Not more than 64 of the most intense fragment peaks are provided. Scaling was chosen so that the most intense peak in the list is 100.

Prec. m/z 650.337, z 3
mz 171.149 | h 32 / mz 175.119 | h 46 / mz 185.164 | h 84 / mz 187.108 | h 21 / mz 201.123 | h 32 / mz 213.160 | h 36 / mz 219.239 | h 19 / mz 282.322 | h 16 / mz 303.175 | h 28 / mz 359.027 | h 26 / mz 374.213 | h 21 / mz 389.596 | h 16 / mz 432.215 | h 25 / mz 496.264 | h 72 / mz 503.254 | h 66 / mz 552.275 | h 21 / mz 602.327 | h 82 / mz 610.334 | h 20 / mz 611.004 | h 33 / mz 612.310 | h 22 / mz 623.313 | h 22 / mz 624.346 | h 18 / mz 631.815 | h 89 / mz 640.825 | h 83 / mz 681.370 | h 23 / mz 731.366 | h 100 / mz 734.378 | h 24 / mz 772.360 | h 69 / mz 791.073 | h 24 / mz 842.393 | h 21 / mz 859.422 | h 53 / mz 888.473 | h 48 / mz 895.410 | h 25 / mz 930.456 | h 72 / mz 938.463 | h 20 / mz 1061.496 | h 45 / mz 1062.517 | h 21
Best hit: KKNSSMVLMAQEVAEQR (prob. 99%)
PTMs: none
Chemical formula: C80H141N25O27S2
Theoretical neutral mass: 1947.9870 Da
Backbone bonds with an ion: 9 of 16
Explained peaks: y1 (175.119); y2 (303.175); y3 (432.215); y4 (503.254); y5 (602.327); y6 (731.366); y7-NH3 (842.393); y7 (859.422); y8 (930.456); y9 (1061.496)

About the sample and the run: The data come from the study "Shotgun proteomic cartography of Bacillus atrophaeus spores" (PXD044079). Organism(s): Bacillus atrophaeus ATCC 9372. Recorded for this sample: strain: ATCC 9372; material: spores; extract: SDS-PAGE single band, trypsin digest. Digest: trypsin. Spectrometer: Q Exactive HF.